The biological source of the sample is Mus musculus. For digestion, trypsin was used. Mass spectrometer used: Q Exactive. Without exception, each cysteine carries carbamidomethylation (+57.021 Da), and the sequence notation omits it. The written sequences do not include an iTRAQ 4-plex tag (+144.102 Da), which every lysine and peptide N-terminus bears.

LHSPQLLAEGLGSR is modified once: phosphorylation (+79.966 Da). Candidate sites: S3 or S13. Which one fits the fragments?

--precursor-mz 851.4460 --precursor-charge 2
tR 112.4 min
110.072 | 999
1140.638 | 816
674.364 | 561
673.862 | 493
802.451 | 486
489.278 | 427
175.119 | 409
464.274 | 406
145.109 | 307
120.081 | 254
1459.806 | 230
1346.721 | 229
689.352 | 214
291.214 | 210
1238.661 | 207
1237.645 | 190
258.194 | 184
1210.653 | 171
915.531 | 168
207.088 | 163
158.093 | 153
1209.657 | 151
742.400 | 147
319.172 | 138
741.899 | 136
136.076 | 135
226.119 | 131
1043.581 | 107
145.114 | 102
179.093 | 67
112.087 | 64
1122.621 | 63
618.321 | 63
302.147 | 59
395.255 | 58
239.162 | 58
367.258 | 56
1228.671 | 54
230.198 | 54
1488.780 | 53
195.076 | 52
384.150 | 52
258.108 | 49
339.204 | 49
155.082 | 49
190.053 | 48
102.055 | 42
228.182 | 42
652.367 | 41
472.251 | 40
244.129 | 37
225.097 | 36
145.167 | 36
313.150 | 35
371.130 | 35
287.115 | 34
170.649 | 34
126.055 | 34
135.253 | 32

Evidence: y5 at 489.278, y7 at 689.352 and y11 at 1140.638. Fits S3. Does not fit S13. S3 is the site: LHS[Phospho]PQLLAEGLGSR.

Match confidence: near certain
Identified fragments: 175.119 y1 +R, 319.172 y3 +GS, 489.278 y5 +GL, 618.321 y6 +E, 689.352 y7 +A, 915.531 y9 +LL, 1043.581 y10 +Q, 1140.638 y11 +P, 258.194 b1 +L, 395.255 b2 +H, 158.093 y1-NH3, 302.147 y3-NH3, 472.251 y5-NH3, 1122.621 y11-H2O, 1209.657 y12-H3PO4, 1346.721 y13-H3PO4, 673.862 y13-H3PO4++, 464.274 b3-H3PO4, 230.198 a1, 367.258 a2, 226.119 int PQ, 258.108 int AEG, 339.204 int PQL, 652.367 int PQLLAE, 102.055 immonium E, 110.072 immonium H, 112.087 immonium R-NH3, 145.109 whole tag, 674.364 y13-H3PO4++ isotope, 1210.653 y12-H3PO4 isotope